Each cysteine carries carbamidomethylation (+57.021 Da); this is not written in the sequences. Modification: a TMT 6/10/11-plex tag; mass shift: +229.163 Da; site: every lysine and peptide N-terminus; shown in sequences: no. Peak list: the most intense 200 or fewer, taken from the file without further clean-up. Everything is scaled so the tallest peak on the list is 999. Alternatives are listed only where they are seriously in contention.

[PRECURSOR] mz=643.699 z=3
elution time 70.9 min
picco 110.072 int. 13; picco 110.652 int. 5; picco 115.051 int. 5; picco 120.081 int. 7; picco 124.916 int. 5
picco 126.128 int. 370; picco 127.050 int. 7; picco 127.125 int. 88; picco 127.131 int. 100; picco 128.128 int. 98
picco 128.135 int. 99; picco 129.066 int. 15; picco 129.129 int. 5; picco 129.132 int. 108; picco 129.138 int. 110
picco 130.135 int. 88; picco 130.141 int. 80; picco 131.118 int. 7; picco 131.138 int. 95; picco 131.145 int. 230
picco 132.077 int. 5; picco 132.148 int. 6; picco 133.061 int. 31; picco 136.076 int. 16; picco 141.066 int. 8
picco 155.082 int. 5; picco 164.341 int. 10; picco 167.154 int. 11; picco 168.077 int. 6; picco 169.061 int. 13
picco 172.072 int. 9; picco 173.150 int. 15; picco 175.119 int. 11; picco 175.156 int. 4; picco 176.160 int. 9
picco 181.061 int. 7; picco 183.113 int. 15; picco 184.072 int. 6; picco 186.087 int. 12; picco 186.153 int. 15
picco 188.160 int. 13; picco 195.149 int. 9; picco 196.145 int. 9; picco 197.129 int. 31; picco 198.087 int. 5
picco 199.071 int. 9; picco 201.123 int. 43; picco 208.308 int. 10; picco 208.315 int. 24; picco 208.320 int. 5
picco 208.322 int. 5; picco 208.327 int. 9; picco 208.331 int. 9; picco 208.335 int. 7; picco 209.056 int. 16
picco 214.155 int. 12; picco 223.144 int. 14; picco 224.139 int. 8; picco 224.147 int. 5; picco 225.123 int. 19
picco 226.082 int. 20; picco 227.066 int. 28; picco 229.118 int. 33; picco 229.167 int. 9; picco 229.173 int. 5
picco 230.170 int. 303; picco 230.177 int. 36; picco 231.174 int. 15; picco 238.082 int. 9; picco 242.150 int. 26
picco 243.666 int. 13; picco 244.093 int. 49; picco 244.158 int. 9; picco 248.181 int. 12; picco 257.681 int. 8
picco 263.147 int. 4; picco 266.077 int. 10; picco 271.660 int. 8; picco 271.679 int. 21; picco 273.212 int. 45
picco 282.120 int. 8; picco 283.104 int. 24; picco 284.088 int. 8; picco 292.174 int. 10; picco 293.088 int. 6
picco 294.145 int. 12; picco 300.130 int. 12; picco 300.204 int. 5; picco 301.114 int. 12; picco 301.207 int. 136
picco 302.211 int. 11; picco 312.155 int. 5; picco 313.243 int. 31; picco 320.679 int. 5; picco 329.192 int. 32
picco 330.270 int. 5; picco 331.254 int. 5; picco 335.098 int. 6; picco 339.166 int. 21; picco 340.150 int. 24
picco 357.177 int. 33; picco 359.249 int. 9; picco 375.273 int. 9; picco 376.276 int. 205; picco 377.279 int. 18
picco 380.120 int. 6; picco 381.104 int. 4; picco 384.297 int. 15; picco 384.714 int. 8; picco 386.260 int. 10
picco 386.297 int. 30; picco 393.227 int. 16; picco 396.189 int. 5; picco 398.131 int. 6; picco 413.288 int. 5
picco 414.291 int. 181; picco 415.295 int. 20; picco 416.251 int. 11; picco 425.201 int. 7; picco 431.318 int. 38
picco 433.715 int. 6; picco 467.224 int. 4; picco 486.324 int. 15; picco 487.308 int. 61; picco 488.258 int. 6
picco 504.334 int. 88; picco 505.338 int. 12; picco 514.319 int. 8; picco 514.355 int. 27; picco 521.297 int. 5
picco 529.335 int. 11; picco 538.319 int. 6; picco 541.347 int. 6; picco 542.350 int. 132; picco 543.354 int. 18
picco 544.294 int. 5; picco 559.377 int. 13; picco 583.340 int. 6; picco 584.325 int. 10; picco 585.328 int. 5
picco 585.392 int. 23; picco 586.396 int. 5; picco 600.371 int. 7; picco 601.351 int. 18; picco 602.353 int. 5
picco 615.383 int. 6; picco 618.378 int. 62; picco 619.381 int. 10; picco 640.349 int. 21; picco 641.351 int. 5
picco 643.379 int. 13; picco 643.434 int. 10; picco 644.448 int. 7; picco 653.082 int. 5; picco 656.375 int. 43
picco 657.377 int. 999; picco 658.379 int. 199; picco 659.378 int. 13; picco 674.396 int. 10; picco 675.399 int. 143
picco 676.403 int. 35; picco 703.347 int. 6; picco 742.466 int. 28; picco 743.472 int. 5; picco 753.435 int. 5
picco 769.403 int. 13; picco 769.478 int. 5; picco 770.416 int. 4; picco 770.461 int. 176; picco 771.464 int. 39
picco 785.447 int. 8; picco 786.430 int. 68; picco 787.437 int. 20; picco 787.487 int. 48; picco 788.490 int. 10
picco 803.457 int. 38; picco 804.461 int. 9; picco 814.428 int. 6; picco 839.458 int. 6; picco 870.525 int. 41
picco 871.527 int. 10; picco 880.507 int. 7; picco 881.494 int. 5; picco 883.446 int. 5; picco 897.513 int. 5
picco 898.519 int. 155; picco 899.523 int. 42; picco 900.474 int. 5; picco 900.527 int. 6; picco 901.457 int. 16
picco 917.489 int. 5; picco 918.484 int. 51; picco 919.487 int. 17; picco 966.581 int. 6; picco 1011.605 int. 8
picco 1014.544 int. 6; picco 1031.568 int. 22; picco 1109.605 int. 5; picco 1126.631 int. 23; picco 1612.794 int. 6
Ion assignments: reporter ion = 126.128, reporter ion = 127.125, reporter ion = 127.131, reporter ion = 128.128, reporter ion = 128.135, reporter ion = 129.129, reporter ion = 129.132, reporter ion = 129.138, reporter ion = 130.135, reporter ion = 130.141, reporter ion = 131.138, reporter ion = 131.145, reporter ion M+1 = 132.148, int GN = 172.072, int QG = 186.087, int DL-CO = 201.123, int LQ-CO = 214.155, int DL = 229.118, whole tag = 230.170, whole tag M+1 = 231.174, int LQ = 242.150, int QD = 244.093, y2-NH3 2+ = 244.158, a1 = 273.212, int QGN = 300.130, int DQG = 301.114, b1 = 301.207, b1 M+1 = 302.211, int LQD = 357.177, y1-NH3 = 359.249, y1 = 376.276, y1 M+1 = 377.279, a2 = 386.297, b2 = 414.291, b2 M+1 = 415.295, y2-H2O = 486.324, y2-NH3 = 487.308, y2 = 504.334, y2 M+1 = 505.338, a3 = 514.355, b3 = 542.350, b3 M+1 = 543.354, y3-H2O = 600.371, y3-NH3 = 601.351, y3-NH3 M+1 = 602.353, y3 = 618.378, y3 M+1 = 619.381, b4-NH3 = 640.349, b4-NH3 M+1 = 641.351, b4 = 657.377, b4 M+1 = 658.379, b4 M+2 = 659.378, y4 = 675.399, y4 M+1 = 676.403, a5 = 742.466, a5 M+1 = 743.472, b5-NH3 = 753.435, b5 = 770.461, b5 M+1 = 771.464, y5-NH3 = 786.430, y5-NH3 M+1 = 787.437, y5 = 803.457, y5 M+1 = 804.461, a6 = 870.525, a6 M+1 = 871.527, b6-H2O = 880.507, b6-NH3 = 881.494, b6 = 898.519, b6 M+1 = 899.523, y6-H2O = 900.474, b6 M+2 = 900.527, y6-NH3 = 901.457, y6 = 918.484, y6 M+1 = 919.487, b7 = 1011.605, y7-NH3 = 1014.544, y7 = 1031.568, b8-NH3 = 1109.605, b8 = 1126.631
What it could be:
* ALQDLQLDQGNQK | 0.99
Molecular formula: C77[13C]8H143N21[15N]2O27
Monoisotopic mass: 1928.0733 Da
Explained intensity: 80%
From protein: Leucine zipper transcription factor-like protein 1 (LZTFL1, Q9NQ48)
Location: 188-200
Measured neutral mass: 1928.075 Da

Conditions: organism=Homo sapiens. Sample details: run type: fraction series; material: cells; fraction: 4. Digestion of the proteins employed trypsin. Acquired on Q Exactive HF with HCD.